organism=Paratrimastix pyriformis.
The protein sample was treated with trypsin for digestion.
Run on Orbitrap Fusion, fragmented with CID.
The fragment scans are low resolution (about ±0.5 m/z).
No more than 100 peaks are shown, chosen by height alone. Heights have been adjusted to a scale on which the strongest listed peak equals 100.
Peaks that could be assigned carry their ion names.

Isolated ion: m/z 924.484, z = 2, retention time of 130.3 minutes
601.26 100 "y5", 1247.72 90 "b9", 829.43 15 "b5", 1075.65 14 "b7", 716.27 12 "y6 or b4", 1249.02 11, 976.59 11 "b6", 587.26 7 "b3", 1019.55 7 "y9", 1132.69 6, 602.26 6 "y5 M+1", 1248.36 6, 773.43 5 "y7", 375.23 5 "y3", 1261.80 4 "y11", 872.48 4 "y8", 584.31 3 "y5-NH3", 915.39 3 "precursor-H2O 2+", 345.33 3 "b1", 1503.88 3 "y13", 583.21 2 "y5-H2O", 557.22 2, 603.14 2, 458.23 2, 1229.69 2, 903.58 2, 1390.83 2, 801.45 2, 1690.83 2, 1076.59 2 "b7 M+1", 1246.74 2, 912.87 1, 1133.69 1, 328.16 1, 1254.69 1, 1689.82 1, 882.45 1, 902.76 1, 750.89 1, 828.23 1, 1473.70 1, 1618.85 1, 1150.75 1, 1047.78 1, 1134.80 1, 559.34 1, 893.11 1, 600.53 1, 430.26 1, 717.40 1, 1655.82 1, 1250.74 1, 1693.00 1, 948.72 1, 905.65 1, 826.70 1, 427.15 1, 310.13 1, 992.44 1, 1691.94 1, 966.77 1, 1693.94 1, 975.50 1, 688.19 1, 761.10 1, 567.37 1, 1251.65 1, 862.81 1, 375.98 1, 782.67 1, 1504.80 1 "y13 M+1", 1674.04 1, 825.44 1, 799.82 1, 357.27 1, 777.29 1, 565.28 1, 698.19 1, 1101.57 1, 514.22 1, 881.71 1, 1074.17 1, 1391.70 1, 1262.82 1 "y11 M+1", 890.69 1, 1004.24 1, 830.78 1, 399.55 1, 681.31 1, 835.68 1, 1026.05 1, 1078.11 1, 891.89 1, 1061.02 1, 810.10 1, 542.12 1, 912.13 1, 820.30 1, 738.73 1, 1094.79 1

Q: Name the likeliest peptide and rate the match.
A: {"[TMT6plex]-DLEEIFVGDPETVR": 0.99}